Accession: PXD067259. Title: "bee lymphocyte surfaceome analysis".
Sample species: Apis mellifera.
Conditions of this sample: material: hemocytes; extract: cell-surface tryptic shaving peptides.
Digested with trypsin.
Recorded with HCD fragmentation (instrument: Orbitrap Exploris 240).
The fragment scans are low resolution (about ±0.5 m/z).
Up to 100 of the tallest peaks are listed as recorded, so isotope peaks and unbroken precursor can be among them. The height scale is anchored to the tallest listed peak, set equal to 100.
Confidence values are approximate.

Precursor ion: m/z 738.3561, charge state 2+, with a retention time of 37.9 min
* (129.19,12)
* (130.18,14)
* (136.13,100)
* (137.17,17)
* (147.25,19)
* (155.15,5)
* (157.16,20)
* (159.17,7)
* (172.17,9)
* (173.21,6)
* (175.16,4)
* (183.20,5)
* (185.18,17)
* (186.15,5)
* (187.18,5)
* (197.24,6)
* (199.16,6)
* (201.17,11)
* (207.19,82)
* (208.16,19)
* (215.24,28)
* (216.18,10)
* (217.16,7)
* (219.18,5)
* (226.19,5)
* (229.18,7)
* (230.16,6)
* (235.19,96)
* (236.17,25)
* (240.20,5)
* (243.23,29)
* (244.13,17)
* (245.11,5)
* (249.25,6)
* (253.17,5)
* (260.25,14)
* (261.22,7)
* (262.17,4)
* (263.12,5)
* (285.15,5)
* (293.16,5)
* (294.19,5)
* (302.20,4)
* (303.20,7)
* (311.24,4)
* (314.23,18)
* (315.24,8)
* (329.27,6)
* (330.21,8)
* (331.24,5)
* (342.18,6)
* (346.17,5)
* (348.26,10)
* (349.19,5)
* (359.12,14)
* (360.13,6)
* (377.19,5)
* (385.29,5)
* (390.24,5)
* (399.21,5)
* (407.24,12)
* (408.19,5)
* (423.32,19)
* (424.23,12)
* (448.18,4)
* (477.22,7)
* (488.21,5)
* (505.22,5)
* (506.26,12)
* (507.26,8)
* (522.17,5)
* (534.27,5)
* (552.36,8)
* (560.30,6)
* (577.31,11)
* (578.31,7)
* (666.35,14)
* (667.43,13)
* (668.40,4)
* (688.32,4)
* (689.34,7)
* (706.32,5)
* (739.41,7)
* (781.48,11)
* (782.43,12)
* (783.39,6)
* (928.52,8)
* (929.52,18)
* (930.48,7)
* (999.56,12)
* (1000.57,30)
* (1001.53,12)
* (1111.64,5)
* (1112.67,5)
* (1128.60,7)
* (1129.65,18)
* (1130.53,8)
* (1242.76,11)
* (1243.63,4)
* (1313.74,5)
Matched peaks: 235.19 b(2) | 207.19 a(2) | 243.23 y(2)-NH3 | 423.32 y(3) | 147.25 y(1) | 260.25 y(2) | 130.18 y(1)-NH3 | 666.35 y(5) | 999.56 y(8) | 782.43 a(7) | 129.19 y(1)-H2O | 781.48 y(6) | 348.26 b(3) | 330.21 b(3)-H2O | 928.52 y(7) | 552.36 y(4) | 477.22 b(4) | 1128.60 y(9) | 1111.64 y(9)-NH3 | 534.27 y(4)-H2O
Assignment: YALEAFDNEYLK (0.99)
Elemental formula: C69H98N14O22
Error: -0.2 ppm
Intensity explained: 34%
Backbone bonds with an ion: 10 of 11
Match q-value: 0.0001
Organism: Apis mellifera